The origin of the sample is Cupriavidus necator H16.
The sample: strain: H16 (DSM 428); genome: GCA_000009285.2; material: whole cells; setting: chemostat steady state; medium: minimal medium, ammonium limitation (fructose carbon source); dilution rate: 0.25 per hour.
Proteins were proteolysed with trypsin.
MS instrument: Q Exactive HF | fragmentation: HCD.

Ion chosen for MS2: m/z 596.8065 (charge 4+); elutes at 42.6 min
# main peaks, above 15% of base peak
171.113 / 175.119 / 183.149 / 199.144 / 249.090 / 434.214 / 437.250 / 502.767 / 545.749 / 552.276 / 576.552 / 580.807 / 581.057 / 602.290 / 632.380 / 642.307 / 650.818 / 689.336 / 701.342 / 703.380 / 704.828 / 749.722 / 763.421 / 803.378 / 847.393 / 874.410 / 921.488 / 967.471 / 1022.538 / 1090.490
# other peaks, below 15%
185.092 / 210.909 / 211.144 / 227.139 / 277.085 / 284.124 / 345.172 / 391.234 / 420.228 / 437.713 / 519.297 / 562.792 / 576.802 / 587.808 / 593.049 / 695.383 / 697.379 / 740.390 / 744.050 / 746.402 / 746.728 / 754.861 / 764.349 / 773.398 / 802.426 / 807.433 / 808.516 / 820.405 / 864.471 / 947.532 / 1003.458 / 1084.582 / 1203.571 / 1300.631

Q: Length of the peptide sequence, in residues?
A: Peptide length = 21 residues.

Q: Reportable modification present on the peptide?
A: Yes. Modification(s): oxidation on M1.

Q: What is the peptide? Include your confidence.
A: M[+15.9949]EGGIRLPLTPLSEANHDYVR, probability 99%

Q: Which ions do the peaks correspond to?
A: y11 2+ = 650.818, y19 3+ = 703.380, precursor-CH4SO 4+ M+1 = 581.057, y9 2+ = 545.749, internal-GI = 171.113, y9 = 1090.490, precursor-CH4SO 4+ = 580.807, y11 3+ = 434.214, internal-LP-CO = 183.149, a2 = 249.090, y1 = 175.119, y6 = 803.378, y5 = 689.336, y4 = 552.276, y10 2+ = 602.290, y12 2+ = 701.342, y3 = 437.250, y7 = 874.410, b6-H2O = 642.307, y8 = 1003.458, y3-NH3 = 420.228, b2 = 277.085, internal-LP = 211.144, y7 2+ = 437.713, y11 = 1300.631, b7 = 773.398, y5 2+ = 345.172, y10 = 1203.571, b10 = 1084.582

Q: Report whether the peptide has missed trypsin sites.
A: missed=1; after R6.